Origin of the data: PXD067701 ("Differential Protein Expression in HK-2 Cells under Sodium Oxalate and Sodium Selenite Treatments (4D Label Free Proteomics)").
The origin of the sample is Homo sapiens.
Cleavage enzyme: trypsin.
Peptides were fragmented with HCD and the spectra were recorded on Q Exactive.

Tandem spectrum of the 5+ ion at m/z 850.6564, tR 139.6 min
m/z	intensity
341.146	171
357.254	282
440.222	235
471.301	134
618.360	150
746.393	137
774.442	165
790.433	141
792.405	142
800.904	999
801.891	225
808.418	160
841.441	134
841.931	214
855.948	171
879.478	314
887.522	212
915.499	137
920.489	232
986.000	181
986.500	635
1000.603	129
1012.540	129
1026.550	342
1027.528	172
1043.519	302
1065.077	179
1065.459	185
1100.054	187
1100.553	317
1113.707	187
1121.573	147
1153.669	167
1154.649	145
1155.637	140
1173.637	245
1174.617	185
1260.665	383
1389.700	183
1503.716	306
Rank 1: LNLIHSEISNLAGFEVEAIINPTNADIDLKDDLGNTLEK
Reliability: 0.60
Lower-ranked matches: none of these - 0.40
Measured neutral mass: 4248.246 Da
What each peak is:
341.146	171	?
357.254	282	?
440.222	235	?
471.301	134	?
618.360	150	?
746.393	137	b14-H2O^2+
774.442	165	y7
790.433	141	?
792.405	142	?
800.904	999	?
801.891	225	?
808.418	160	?
841.441	134	?
841.931	214	?
855.948	171	?
879.478	314	?
887.522	212	?
915.499	137	?
920.489	232	?
986.000	181	?
986.500	635	y18^2+
1000.603	129	?
1012.540	129	?
1026.550	342	?
1027.528	172	?
1043.519	302	y19^2+
1065.077	179	?
1065.459	185	?
1100.054	187	y20^2+
1100.553	317	y20^2+ 13C
1113.707	187	?
1121.573	147	b10
1153.669	167	?
1154.649	145	?
1155.637	140	?
1173.637	245	?
1174.617	185	?
1260.665	383	?
1389.700	183	?
1503.716	306	?